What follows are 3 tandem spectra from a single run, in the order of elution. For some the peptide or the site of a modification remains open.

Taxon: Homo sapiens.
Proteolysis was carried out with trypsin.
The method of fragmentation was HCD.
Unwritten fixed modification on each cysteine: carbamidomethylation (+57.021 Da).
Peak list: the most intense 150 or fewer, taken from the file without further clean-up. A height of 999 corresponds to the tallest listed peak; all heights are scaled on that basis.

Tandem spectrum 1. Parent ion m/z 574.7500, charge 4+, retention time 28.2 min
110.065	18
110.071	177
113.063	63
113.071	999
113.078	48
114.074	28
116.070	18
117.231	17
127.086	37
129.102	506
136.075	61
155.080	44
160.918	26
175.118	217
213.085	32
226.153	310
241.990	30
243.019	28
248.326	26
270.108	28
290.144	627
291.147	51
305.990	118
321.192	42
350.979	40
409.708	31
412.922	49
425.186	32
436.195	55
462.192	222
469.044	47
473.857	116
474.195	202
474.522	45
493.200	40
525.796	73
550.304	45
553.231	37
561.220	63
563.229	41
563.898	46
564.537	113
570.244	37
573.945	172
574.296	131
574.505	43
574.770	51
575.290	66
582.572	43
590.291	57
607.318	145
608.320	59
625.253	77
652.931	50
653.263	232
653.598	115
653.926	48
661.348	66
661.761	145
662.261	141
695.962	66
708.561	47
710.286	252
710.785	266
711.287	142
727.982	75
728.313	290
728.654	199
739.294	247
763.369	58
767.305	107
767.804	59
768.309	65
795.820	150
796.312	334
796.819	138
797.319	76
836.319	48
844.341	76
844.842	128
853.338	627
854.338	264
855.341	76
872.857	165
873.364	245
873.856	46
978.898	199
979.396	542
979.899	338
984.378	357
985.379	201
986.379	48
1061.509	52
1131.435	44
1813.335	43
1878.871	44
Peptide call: [+43.0058]-APKPDGPGGGPGGSHMGGNYGDDR, probability 0.99
Calculated monoisotopic mass: 2294.9723 Da; Organism: Homo sapiens; Precursor neutral mass: 2294.971 Da
Ion assignments: 175.118 -> y1+, 290.144 -> y2+, 462.192 -> y4+, 625.253 -> y5+, 739.294 -> y6+, 796.312 -> y7+, 853.338 -> y8+, 984.378 -> y9+, 561.220 -> y10++, 661.761 -> y13++, 710.286 -> y14++, 473.857 -> y14+++, 767.305 -> y16++, 795.820 -> y17++, 844.341 -> y18++, 563.229 -> y18+++, 872.857 -> y19++, 978.898 -> y21++, 652.931 -> y21+++, 727.982 -> y23+++, 763.369 -> b8+, 836.319 -> y8-NH3+, 570.244 -> precursor-H2O++++, 127.086 -> GP-CO internal, 155.080 -> GP internal, 213.085 -> PD internal, 226.153 -> PK internal, 270.108 -> PDG internal, 110.071 -> H immonium, 136.075 -> Y immonium, 291.147 -> y2+ M+1, 662.261 -> y13++ M+1, 710.785 -> y14++ M+1, 711.287 -> y14++ M+2, 767.804 -> y16++ M+1, 768.309 -> y16++ M+2, 797.319 -> y7+ M+1, 844.842 -> y18++ M+1, 854.338 -> y8+ M+1, 855.341 -> y8+ M+2, 873.364 -> y19++ M+1, 985.379 -> y9+ M+1, 986.379 -> y9+ M+2

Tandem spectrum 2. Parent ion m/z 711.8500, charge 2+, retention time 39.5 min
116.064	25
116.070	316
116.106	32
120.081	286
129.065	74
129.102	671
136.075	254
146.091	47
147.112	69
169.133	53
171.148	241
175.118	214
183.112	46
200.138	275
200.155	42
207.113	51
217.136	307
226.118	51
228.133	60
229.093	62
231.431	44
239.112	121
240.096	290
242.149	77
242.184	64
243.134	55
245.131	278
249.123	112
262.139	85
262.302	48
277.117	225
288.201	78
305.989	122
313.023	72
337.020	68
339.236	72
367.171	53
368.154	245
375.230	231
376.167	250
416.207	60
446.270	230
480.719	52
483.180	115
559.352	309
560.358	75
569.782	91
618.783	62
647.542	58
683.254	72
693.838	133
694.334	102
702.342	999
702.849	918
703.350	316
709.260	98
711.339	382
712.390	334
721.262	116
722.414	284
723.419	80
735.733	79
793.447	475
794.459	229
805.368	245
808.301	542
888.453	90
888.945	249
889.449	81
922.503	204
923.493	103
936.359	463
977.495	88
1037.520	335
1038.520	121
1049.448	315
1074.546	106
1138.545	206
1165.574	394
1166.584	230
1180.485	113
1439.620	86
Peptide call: QQQDEAYLASLR isolated at M+1, probability 0.90
Calculated monoisotopic mass: 1420.6947 Da; Organism: Homo sapiens; Precursor neutral mass: 1421.685 Da (M+1 peak)
Ion assignments: 175.118 -> y1+, 288.201 -> y2+, 375.230 -> y3+, 446.270 -> y4+, 559.352 -> y5+, 722.414 -> y6+, 793.447 -> y7+, 922.503 -> y8+, 1037.520 -> y9+, 1165.574 -> y10+, 239.112 -> b2-H2O+, 240.096 -> b2-NH3+, 367.171 -> b3-H2O+, 368.154 -> b3-NH3+, 483.180 -> b4-NH3+, 683.254 -> b6-NH3+, 702.342 -> precursor-H2O++, 136.075 -> Y immonium, 560.358 -> y5+ M+1, 702.849 -> precursor-H2O++ M+1, 703.350 -> precursor-H2O++ M+2, 723.419 -> y6+ M+1, 1038.520 -> y9+ M+1, 1166.584 -> y10+ M+1

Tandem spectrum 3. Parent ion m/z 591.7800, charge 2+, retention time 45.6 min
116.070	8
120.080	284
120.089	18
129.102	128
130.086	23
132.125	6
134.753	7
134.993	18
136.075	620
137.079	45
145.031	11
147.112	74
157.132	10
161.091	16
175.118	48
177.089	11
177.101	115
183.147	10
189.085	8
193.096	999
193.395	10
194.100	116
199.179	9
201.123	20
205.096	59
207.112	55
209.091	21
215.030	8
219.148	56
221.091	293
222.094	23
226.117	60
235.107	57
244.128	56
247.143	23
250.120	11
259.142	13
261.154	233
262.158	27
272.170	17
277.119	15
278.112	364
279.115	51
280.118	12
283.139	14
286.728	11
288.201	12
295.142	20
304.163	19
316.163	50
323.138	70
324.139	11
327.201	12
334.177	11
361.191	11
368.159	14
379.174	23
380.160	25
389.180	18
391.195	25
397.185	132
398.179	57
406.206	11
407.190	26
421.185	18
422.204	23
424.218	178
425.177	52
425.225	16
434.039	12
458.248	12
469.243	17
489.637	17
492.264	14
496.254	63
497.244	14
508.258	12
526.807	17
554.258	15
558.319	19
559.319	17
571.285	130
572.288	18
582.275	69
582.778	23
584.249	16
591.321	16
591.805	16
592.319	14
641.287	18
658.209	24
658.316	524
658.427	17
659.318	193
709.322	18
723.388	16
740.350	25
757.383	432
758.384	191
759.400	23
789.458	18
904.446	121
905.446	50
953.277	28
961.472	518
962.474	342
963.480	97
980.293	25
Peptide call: GYGFVSFYNK isolated at M+1, probability 0.80
Precursor neutral mass: 1181.545 Da (M+1 peak)
Ion assignments: 147.112 -> y1+, 261.154 -> y2+, 424.218 -> y3+, 571.285 -> y4+, 658.316 -> y5+, 757.383 -> y6+, 904.446 -> y7+, 961.472 -> y8+, 221.091 -> b2+, 278.112 -> b3+, 425.177 -> b4+, 129.102 -> y1-H2O+, 130.086 -> y1-NH3+, 244.128 -> y2-NH3+, 406.206 -> y3-H2O+, 407.190 -> y3-NH3+, 554.258 -> y4-NH3+, 641.287 -> y5-NH3+, 193.096 -> a2+, 250.120 -> a3+, 397.185 -> a4+, 582.275 -> precursor-H2O++, 177.101 -> GF-CO internal, 205.096 -> GF internal, 207.112 -> SF-CO internal, 219.148 -> FV-CO internal, 235.107 -> SF internal, 247.143 -> FV internal, 304.163 -> GFV internal, 316.163 -> FVS-H2O internal, 334.177 -> FVS internal, 368.159 -> YGF internal, 391.195 -> GFVS internal, 120.080 -> F immonium, 136.075 -> Y immonium, 137.079 -> Y immonium M+1, 194.100 -> a2+ M+1, 222.094 -> b2+ M+1, 262.158 -> y2+ M+1, 279.115 -> b3+ M+1, 280.118 -> b3+ M+2, 425.225 -> y3+ M+1, 572.288 -> y4+ M+1, 582.778 -> precursor-H2O++ M+1, 659.318 -> y5+ M+1, 758.384 -> y6+ M+1, 905.446 -> y7+ M+1, 962.474 -> y8+ M+1, 963.480 -> y8+ M+2